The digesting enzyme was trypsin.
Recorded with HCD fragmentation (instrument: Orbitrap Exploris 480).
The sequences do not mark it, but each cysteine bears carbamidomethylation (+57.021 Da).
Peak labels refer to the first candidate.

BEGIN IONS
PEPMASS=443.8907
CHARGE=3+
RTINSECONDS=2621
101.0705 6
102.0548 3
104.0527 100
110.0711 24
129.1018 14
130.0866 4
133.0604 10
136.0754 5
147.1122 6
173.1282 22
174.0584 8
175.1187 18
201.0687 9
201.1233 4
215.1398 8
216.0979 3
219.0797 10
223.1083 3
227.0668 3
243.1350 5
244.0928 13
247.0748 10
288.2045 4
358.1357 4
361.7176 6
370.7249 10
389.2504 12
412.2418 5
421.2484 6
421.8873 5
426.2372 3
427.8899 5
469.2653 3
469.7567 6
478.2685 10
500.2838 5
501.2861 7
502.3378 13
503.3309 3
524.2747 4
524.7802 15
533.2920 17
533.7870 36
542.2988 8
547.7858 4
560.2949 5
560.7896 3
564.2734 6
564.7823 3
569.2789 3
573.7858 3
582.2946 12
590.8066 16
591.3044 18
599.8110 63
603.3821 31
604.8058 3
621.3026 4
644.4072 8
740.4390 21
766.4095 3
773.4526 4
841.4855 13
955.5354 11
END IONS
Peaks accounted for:
| m/z | ion |
|---|---|
| 101.0705 | Q immonium |
| 104.0527 | M immonium |
| 110.0711 | H immonium |
| 175.1187 | y1 |
| 215.1398 | int. TL |
| 216.0979 | int. NT |
| 219.0797 | a2 |
| 244.0928 | int. DQ |
| 247.0748 | b2 |
| 288.2045 | y2 |
| 358.1357 | int. DQN |
| 361.7176 | y6-H2O²⁺ |
| 370.7249 | y6²⁺ |
| 389.2504 | y3 |
| 412.2418 | y7-H2O²⁺ |
| 421.2484 | y7²⁺ |
| 469.2653 | y8-H2O²⁺ |
| 469.7567 | y8-NH3²⁺ |
| 478.2685 | y8²⁺ |
| 502.3378 | y4 |
| 533.2920 | y9-H2O²⁺ |
| 533.7870 | y9-NH3²⁺ |
| 542.2988 | y9²⁺ |
| 569.2789 | b10-H2O²⁺ |
| 590.8066 | y10-H2O²⁺ |
| 591.3044 | y10-NH3²⁺ |
| 599.8110 | y10²⁺ |
| 603.3821 | y5 |
| 740.4390 | y6 |
| 841.4855 | y7 |
| 955.5354 | y8 |
Top candidate: MDQNTHTLTLR, 99%
Elemental formula: C54H92N18O19S; Calculated monoisotopic mass: 1328.6507 Da; Precursor mass error: -0.3 ppm; Matched intensity: 72%; Backbone bonds with an ion: 10 of 10; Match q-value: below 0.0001; Precursor neutral mass: 1328.650 Da